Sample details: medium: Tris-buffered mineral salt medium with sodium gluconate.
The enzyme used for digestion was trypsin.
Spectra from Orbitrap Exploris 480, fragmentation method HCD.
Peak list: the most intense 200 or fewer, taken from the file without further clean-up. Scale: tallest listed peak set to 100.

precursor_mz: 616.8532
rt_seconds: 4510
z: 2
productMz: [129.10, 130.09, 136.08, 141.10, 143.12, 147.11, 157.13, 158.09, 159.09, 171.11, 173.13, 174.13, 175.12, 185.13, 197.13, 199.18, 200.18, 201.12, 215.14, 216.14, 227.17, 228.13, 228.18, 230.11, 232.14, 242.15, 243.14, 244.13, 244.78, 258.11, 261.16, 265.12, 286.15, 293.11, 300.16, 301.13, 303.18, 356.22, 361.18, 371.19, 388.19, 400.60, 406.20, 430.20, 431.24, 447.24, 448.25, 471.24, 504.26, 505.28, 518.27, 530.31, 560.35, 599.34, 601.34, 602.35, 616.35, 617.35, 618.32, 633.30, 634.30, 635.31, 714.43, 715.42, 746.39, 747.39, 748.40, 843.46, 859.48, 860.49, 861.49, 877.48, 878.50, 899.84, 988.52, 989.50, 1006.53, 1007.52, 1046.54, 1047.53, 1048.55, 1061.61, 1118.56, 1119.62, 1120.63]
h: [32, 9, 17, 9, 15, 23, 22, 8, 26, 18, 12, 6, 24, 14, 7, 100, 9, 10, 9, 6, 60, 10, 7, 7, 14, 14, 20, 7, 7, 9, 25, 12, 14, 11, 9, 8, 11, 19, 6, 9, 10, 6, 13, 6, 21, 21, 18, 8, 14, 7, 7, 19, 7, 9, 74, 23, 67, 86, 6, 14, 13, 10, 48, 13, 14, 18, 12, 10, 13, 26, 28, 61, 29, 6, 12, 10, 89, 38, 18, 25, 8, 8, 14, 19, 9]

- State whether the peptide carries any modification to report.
  No, there is none to report.

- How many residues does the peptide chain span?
  It has 10 residues.

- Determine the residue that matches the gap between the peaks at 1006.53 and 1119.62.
  The gap amounts to 113.09; the matching residue is leucine or isoleucine (L/I) at residue mass 113.08.

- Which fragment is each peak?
  175.12 -> y1 +R | 303.18 -> y2 +Q | 431.24 -> y3 +Q | 530.31 -> y4 +V | 601.34 -> y5 +A | 714.43 -> y6 +L | 877.48 -> y7 +Y | 1006.53 -> y8 +E | 1119.62 -> y9 +L | 227.17 -> b2 +IL | 356.22 -> b3 +E | 158.09 -> y1-17 | 286.15 -> y2-17 | 988.52 -> y8-18 | 989.50 -> y8-17 | 199.18 -> a2 | 143.12 -> AV-28 internal | 157.13 -> LA-28 internal | 171.11 -> AV internal | 185.13 -> LA internal | 215.14 -> LE-28 internal | 228.13 -> VQ internal | 243.14 -> LE internal | 265.12 -> EY-28 internal | 293.11 -> EY internal | 388.19 -> LEY-18 internal | 406.20 -> LEY internal | 136.08 -> Imm-Y | 200.18 -> a2+i | 228.18 -> b2+i | 602.35 -> y5+i | 1007.52 -> y8+i | 1120.63 -> y9+i

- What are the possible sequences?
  {"ILEYLAVQQR": "99%"}

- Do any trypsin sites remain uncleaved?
  Zero.